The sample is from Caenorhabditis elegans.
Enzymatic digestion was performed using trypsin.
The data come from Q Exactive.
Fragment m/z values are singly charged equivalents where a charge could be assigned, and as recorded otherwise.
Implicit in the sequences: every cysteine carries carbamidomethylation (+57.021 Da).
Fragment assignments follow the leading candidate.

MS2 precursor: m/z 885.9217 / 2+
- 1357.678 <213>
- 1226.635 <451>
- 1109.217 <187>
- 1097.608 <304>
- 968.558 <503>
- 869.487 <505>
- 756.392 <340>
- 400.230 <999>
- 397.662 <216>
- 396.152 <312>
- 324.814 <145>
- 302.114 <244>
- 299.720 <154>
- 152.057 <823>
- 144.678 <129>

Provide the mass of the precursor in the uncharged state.
The value is 1769.829 Da, the product of (m/z − 1.00728) and 2.

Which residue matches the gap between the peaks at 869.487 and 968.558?
A residue mass of 99.068, that of valine (V), matches the observed gap of 99.071.

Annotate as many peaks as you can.
y(4)+: 400.230
y(7)+ +ENI: 756.392
y(8)+ +I: 869.487
y(9)+ +V: 968.558
y(10)+ +E: 1097.608
y(11)+ +E: 1226.635
y(12)+ +M: 1357.678
b(3)-H2O+: 396.152

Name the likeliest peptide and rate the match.
YSYMEEVIENIPGAR (very high)